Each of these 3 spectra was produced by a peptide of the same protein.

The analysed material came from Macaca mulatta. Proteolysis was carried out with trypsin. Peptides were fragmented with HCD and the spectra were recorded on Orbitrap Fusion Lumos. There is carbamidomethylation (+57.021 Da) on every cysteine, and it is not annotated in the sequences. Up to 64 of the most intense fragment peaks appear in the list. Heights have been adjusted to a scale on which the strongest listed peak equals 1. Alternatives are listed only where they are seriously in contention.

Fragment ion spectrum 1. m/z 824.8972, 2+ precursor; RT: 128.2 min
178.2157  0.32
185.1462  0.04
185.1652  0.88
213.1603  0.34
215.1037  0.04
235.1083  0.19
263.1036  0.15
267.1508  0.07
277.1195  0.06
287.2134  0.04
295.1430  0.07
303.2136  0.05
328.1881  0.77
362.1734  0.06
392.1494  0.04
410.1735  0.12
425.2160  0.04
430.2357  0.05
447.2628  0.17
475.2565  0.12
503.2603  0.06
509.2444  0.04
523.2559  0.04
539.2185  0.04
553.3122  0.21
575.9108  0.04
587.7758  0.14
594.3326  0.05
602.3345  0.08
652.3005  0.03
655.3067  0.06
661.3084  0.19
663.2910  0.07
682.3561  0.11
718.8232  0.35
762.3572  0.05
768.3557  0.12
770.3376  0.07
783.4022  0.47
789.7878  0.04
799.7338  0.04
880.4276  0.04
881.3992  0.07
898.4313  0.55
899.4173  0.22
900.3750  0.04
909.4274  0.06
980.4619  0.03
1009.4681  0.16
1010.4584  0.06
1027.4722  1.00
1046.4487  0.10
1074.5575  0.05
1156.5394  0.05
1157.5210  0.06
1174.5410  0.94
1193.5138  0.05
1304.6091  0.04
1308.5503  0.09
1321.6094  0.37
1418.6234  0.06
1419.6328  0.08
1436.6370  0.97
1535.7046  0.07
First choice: LVDFFEDTESYRK
Probability: 0.99
Fragment annotation:
  185.1652 a2
  213.1603 b2
  215.1037 internal-VD
  235.1083 internal-DF-CO
  263.1036 internal-DF
  267.1508 internal-FF-CO
  277.1195 internal-FE
  295.1430 internal-FF
  303.2136 y2
  328.1881 b3
  362.1734 internal-VDF
  392.1494 internal-FED
  410.1735 internal-DFF
  447.2628 a4
  475.2565 b4
  509.2444 internal-VDFF
  539.2185 internal-DFFE
  553.3122 y4
  587.7758 y9++
  652.3005 y10-H2O++
  661.3084 y10++
  682.3561 y5
  718.8232 y11++
  768.3557 y12++
  783.4022 y6
  881.3992 y7-NH3
  898.4313 y7
  1009.4681 y8-H2O
  1027.4722 y8
  1156.5394 y9-H2O
  1157.5210 y9-NH3
  1174.5410 y9
  1321.6094 y10
  1418.6234 y11-H2O
  1419.6328 y11-H2O M+1
  1436.6370 y11
  1535.7046 y12

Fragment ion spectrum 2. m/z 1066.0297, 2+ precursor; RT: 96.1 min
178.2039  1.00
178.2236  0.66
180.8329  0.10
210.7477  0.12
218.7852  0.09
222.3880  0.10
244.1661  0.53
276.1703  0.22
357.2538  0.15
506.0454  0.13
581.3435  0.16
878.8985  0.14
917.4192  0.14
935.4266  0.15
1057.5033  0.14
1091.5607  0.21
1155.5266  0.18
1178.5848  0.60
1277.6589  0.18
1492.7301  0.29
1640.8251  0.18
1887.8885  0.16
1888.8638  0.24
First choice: FKSEFSQVSN(deam)FFTHSLPK
Probability: 0.95
Fragment annotation:
  244.1661 y2
  276.1703 b2
  357.2538 y3
  581.3435 y5
  878.8985 b15-H2O++
  935.4266 b16-H2O++
  1057.5033 prec-NH3++
  1091.5607 y9
  1155.5266 b10
  1178.5848 y10
  1277.6589 y11
  1492.7301 y13
  1887.8885 b16

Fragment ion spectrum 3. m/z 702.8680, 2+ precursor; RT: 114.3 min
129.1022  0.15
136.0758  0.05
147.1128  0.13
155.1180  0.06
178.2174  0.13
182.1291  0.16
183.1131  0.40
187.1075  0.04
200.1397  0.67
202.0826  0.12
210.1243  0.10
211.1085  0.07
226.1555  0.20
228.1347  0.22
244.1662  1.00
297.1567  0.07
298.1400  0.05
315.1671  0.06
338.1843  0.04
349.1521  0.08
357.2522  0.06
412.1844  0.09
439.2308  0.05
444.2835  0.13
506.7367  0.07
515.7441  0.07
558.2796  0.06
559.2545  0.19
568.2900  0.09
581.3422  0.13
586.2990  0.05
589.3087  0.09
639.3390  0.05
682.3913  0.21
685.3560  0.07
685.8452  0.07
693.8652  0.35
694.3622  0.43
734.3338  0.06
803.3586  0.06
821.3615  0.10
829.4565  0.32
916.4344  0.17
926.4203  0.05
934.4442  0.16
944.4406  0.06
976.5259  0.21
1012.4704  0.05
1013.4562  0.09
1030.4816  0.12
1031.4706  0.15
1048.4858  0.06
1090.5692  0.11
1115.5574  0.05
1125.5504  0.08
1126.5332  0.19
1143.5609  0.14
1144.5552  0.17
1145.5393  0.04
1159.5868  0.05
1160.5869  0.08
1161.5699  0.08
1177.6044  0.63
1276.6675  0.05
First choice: QVSNFFTHSLPK
Probability: 0.99
Fragment annotation:
  129.1022 y1-H2O
  147.1128 y1
  187.1075 internal-VS
  200.1397 a2
  202.0826 internal-SN
  210.1243 b2-H2O
  211.1085 b2-NH3
  226.1555 y2-H2O
  228.1347 b2
  244.1662 y2
  297.1567 b3-H2O
  298.1400 b3-NH3
  315.1671 b3
  338.1843 internal-HSL
  349.1521 internal-SNF
  357.2522 y3
  412.1844 b4-NH3
  439.2308 internal-THSL
  444.2835 y4
  515.7441 b9-H2O++
  559.2545 b5-NH3
  581.3422 y5
  589.3087 y10++
  682.3913 y6
  693.8652 prec-H2O++
  694.3622 prec-NH3++
  829.4565 y7
  976.5259 y8
  1030.4816 b9-H2O
  1031.4706 b9-NH3
  1048.4858 b9
  1090.5692 y9
  1143.5609 b10-H2O
  1144.5552 b10-NH3
  1159.5868 y10-H2O
  1160.5869 y10-NH3
  1161.5699 b10
  1177.6044 y10
  1276.6675 y11

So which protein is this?
Histidine-rich glycoprotein (EGK_11809, G7MJ28).

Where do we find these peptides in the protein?
LVDFFEDTESYRK (144-156), FKSEFSQVSNFFTHSLPK (503-520), QVSNFFTHSLPK (509-520).

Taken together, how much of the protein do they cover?
6% coverage, from 31 of 520 residues.